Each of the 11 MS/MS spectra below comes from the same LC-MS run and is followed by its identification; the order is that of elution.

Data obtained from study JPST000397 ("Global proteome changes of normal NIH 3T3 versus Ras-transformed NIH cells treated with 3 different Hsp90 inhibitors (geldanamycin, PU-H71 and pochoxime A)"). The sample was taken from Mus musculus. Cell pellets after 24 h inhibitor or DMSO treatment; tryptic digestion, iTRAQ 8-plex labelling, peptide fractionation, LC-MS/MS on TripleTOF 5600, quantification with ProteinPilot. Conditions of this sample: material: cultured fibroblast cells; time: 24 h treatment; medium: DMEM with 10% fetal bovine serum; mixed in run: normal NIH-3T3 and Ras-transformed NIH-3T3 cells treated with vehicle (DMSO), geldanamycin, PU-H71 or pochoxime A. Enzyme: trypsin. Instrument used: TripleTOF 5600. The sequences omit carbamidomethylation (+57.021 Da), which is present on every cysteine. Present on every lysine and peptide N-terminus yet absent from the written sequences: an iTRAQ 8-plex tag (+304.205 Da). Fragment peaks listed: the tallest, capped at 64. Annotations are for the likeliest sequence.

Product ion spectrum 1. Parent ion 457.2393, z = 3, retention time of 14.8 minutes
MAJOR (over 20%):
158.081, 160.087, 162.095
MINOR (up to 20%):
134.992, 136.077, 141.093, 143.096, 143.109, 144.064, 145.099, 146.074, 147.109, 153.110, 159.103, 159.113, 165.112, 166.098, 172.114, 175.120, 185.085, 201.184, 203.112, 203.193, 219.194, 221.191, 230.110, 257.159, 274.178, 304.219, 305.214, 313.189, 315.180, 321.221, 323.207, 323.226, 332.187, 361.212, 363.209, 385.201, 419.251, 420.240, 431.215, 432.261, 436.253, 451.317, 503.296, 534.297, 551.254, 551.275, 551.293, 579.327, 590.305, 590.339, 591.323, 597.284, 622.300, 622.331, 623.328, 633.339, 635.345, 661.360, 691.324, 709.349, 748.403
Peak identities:
  551.275 b(2)+
  175.120 y(1)+
  432.261 y(4)+
  661.360 y(7)+
  436.253 b(1)+
  305.214 cleaved tag
  503.296 y(5)+
  709.349 b(4)+
  257.159 y(2)-NH3+
  748.403 y(8)+
Best hit: MDASASAASVR (0.99)
Modified residues: only the fixed ones; Monoisotopic mass: 1368.6974 Da; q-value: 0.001

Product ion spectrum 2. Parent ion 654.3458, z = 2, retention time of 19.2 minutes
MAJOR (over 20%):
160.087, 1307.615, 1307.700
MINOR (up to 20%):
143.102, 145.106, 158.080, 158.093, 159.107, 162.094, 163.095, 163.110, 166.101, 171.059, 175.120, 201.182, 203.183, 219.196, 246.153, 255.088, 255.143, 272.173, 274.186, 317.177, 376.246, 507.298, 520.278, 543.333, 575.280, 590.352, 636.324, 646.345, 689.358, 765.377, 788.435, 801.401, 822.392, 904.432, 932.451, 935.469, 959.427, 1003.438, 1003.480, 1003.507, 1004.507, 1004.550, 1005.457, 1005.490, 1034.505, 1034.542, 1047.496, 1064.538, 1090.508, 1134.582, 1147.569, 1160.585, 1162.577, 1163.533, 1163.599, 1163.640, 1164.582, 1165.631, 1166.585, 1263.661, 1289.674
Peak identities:
  1307.700 precursor+
  175.120 y(1)+
  376.246 b(1)+
  932.451 y(8)+
  255.143 y(2)-NH3+
  765.377 b(4)+
  822.392 b(5)+
  158.093 y(1)-NH3+
  801.401 y(7)+
  507.298 b(2)+
  636.324 b(3)+
  272.173 y(2)+
  543.333 y(5)+
  935.469 b(6)+
Best hit: AMEEGLTPR (0.90)
Modified residues: only the fixed ones; Monoisotopic mass: 1306.6858 Da; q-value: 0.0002

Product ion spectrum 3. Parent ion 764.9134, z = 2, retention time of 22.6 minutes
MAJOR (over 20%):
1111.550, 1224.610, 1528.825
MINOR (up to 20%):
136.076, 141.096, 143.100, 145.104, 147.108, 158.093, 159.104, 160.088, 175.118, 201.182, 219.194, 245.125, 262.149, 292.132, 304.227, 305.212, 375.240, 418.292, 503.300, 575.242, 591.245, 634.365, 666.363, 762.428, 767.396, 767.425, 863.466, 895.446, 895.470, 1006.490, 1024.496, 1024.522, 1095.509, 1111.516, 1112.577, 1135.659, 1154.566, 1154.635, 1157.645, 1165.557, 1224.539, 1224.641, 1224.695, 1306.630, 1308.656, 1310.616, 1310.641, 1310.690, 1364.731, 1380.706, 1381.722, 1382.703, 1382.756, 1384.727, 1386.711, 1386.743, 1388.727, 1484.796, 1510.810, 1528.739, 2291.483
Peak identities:
  1528.825 precursor+
  1111.550 y(9)+
  418.292 b(1)+
  175.118 y(1)+
  305.212 cleaved tag
  895.470 y(7)+
  1024.496 y(8)+
  634.365 b(3)+
  666.363 y(5)+
  767.396 y(6)+
  762.428 b(4)+
  375.240 y(3)+
  262.149 y(2)+
  136.076 imm(Y)
  1006.490 y(8)-H2O+
  158.093 y(1)-NH3+
  245.125 y(2)-NH3+
  503.300 y(4)+
  863.466 b(5)+
Best hit: ISEQTYQLSR (0.99)
Modified residues: only the fixed ones; Monoisotopic mass: 1527.8200 Da; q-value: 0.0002

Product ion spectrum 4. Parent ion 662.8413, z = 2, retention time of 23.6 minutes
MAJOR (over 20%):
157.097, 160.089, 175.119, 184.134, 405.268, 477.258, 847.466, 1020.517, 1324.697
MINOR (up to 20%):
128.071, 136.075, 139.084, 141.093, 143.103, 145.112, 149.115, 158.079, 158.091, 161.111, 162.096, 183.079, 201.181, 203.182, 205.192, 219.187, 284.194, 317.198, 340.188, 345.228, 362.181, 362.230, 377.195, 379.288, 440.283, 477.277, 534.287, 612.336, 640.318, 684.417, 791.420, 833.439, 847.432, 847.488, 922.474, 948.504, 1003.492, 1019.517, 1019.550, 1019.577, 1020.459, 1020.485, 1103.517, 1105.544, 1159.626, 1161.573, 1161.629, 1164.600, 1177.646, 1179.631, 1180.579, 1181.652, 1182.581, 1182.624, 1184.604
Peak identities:
  1324.697 precursor+
  175.119 y(1)+
  377.195 y(3)+
  791.420 y(7)+
  158.091 y(1)-NH3+
  948.504 b(6)+
  534.287 b(2)+
Best hit: NDSVLDMAR (0.90)
Modified residues: only the fixed ones; Monoisotopic mass: 1323.6760 Da; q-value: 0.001

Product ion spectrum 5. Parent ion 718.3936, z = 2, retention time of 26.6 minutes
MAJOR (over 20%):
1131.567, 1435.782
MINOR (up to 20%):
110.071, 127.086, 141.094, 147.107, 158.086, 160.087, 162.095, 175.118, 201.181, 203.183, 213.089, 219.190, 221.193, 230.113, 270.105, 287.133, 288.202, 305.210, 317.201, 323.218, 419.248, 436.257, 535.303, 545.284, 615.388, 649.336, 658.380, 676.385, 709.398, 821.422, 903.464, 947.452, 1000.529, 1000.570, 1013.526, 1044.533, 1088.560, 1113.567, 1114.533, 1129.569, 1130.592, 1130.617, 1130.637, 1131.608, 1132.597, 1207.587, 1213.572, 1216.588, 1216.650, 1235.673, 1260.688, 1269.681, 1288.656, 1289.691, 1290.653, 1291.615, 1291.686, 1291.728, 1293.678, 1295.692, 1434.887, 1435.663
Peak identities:
  1131.567 b(7)-NH3+
  175.118 y(1)+
  288.202 y(2)+
  709.398 precursor-H2O++
  436.257 b(1)+
  1000.529 y(8)+
  903.464 b(5)-NH3+
  1130.592 b(7)-H2O+
  821.422 b(4)+
  615.388 y(5)+
Best hit: MQQEVVELR (0.95)
Modified residues: only the fixed ones; Monoisotopic mass: 1434.7808 Da; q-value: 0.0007

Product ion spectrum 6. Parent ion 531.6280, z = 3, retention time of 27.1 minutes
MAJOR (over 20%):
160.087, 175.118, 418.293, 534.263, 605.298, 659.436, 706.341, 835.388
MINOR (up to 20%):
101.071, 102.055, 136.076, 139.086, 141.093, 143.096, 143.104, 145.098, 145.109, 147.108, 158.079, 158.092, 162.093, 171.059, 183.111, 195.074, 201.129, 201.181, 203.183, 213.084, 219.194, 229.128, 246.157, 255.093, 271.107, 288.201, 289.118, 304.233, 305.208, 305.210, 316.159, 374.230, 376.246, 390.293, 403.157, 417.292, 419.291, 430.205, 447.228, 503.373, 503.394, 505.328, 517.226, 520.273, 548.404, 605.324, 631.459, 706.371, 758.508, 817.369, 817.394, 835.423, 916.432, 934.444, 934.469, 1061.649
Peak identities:
  418.293 b(1)+
  659.436 b(3)+
  706.341 y(7)+
  835.388 y(8)+
  175.118 y(1)+
  534.263 y(5)+
  605.298 y(6)+
  158.092 y(1)-NH3+
  934.469 y(9)+
  817.369 y(8)-H2O+
  430.205 y(4)-NH3+
  229.128 y(2)-NH3+
  447.228 y(4)+
  758.508 b(4)+
  246.157 y(2)+
  101.071 imm(Q)
  503.394 a(2)+
  305.210 cleaved tag
  316.159 y(3)-NH3+
  916.432 y(9)-H2O+
  102.055 imm(E)
  517.226 y(5)-NH3+
Best hit: LLQVETASNSAR (0.90)
Modified residues: only the fixed ones; Monoisotopic mass: 1591.8836 Da; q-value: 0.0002

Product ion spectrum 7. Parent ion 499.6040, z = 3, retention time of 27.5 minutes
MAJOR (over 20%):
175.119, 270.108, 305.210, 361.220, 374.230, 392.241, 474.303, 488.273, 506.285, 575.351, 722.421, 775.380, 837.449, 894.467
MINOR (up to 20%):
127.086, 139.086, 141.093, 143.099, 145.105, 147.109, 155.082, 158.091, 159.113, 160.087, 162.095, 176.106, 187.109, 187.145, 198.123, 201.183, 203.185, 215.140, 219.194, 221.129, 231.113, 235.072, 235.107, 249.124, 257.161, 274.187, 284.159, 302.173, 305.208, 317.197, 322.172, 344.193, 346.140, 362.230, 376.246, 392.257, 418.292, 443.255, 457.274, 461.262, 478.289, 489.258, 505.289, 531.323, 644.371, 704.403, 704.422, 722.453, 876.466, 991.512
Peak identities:
  506.285 b(2)+
  575.351 y(5)+
  175.119 y(1)+
  722.421 y(6)+
  894.467 y(8)+
  474.303 y(4)+
  837.449 y(7)+
  270.108 PGD internal
  361.220 y(3)+
  392.241 b(1)+
  775.380 b(5)+
  488.273 b(2)-H2O+
  305.210 cleaved tag
  158.091 y(1)-NH3+
  159.113 SV-CO internal
  478.289 a(2)+
  344.193 y(3)-NH3+
  155.082 PG internal
  187.109 SV internal
  215.140 TL internal
  257.161 y(2)-NH3+
  187.145 TL-CO internal
  489.258 b(2)-NH3+
  876.466 y(8)-H2O+
  991.512 y(9)+
  704.403 y(6)-H2O+
  249.124 FT internal
  274.187 y(2)+
  221.129 FT-CO internal
  231.113 FT-H2O internal
  457.274 y(4)-NH3+
  127.086 PG-CO internal
Best hit: SNPGDFTLSVR (0.99)
Modified residues: only the fixed ones; Monoisotopic mass: 1495.7938 Da; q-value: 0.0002

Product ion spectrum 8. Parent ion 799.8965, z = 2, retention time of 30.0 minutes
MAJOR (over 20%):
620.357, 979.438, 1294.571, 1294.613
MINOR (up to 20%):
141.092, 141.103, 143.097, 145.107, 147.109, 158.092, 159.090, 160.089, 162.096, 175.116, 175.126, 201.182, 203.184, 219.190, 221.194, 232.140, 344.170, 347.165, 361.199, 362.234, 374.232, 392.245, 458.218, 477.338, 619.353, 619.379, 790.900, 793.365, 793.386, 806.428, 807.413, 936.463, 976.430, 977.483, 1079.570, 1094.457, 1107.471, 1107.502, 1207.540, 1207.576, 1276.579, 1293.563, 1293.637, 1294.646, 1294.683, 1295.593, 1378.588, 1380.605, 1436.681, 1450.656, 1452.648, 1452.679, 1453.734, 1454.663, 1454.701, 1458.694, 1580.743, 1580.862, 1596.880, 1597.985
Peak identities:
  979.438 y(8)+
  620.357 b(3)+
  1207.540 y(10)+
  1094.457 y(9)+
  793.365 y(6)+
  392.245 b(1)+
  175.116 y(1)+
  790.900 precursor-H2O++
  458.218 y(3)-NH3+
  361.199 y(2)+
  344.170 y(2)-NH3+
  158.092 y(1)-NH3+
  977.483 b(7)+
  806.428 b(5)+
  159.090 imm(W)
  477.338 a(2)+
Best hit: SLDGEGNFNWR (0.99)
Modified residues: only the fixed ones; Monoisotopic mass: 1597.7792 Da; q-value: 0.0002

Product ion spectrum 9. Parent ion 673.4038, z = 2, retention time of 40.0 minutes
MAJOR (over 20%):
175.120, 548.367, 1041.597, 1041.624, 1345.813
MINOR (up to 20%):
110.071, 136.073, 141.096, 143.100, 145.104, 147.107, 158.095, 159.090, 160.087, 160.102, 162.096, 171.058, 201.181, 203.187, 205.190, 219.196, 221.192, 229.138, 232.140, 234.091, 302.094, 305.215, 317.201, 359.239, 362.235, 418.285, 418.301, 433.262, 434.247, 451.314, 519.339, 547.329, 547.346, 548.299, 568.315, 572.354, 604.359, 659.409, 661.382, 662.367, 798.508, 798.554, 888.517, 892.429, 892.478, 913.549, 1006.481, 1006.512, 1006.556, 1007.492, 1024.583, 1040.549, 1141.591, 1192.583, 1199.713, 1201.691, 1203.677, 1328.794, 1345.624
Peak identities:
  1345.813 precursor+
  175.120 y(1)+
  798.508 y(7)+
  913.549 y(8)+
  548.299 b(2)+
  305.215 cleaved tag
  888.517 b(5)+
  661.382 b(3)+
  572.354 y(5)+
  359.239 y(3)+
  158.095 y(1)-NH3+
Best hit: QDLLNVLAR (0.90)
Modified residues: only the fixed ones; Monoisotopic mass: 1344.8032 Da; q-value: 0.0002

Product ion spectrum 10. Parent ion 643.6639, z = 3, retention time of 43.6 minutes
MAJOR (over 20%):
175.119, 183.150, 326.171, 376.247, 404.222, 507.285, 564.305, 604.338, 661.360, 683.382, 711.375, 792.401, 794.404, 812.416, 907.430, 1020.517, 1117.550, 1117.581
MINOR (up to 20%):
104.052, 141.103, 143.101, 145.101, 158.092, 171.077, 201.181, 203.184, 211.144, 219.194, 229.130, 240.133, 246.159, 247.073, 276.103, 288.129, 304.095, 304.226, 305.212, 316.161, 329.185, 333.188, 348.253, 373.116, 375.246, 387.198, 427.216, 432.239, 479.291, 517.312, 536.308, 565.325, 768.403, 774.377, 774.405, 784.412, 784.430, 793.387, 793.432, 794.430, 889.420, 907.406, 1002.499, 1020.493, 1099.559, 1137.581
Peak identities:
  376.247 b(1)+
  564.305 b(3)+
  907.430 y(9)+
  661.360 y(7)+
  326.171 PLD internal
  792.401 y(8)+
  711.375 b(4)+
  812.416 b(5)+
  683.382 a(4)+
  507.285 b(2)+
  183.150 PL-CO internal
  404.222 y(4)+
  1117.581 y(11)+
  175.119 y(1)+
  1020.517 y(10)+
  604.338 y(6)+
  794.430 b(5)-H2O+
  517.312 y(5)+
  1137.581 b(8)+
  333.188 y(3)+
  305.212 cleaved tag
  889.420 y(9)-H2O+
  479.291 a(2)+
  229.130 y(2)-NH3+
  158.092 y(1)-NH3+
  316.161 y(3)-NH3+
  387.198 y(4)-NH3+
  104.052 imm(M)
  784.430 a(5)+
  348.253 a(1)+
  1002.499 y(10)-H2O+
  211.144 PL internal
  246.159 y(2)+
  536.308 a(3)+
  427.216 TPLD internal
  247.073 DM internal
  304.095 DMG internal
  1099.559 y(11)-H2O+
  276.103 MGS internal
  774.405 y(8)-H2O+
Best hit: AMGFTPLDMGSLASAR (0.99)
Modified residues: only the fixed ones; Monoisotopic mass: 1927.9803 Da; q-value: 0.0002

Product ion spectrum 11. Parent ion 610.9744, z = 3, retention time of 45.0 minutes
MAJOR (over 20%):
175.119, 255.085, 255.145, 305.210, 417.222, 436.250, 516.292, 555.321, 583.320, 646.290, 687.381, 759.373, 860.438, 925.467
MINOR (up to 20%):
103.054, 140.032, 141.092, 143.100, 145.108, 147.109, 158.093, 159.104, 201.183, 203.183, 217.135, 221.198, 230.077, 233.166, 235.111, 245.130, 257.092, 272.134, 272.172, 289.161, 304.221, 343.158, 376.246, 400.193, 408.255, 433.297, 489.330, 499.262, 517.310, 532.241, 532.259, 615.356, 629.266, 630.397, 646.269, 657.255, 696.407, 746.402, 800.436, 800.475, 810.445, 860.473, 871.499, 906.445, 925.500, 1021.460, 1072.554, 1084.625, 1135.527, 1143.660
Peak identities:
  436.250 b(1)+
  583.320 b(2)+
  646.290 y(5)+
  759.373 y(6)+
  417.222 y(3)+
  925.467 b(5)+
  555.321 a(2)+
  175.119 y(1)+
  305.210 cleaved tag
  906.445 y(7)+
  629.266 y(5)-NH3+
  696.407 b(3)+
  408.255 a(1)+
  158.093 y(1)-NH3+
  230.077 ND internal
  400.193 y(3)-NH3+
  810.445 b(4)+
  1072.554 b(6)+
  532.241 y(4)+
  343.158 LND internal
  1021.460 y(8)+
  1135.527 y(9)+
  289.161 y(2)+
  272.134 y(2)-NH3+
Best hit: MFLNDFLNDQNR (0.99)
Modified residues: only the fixed ones; Monoisotopic mass: 1829.9037 Da; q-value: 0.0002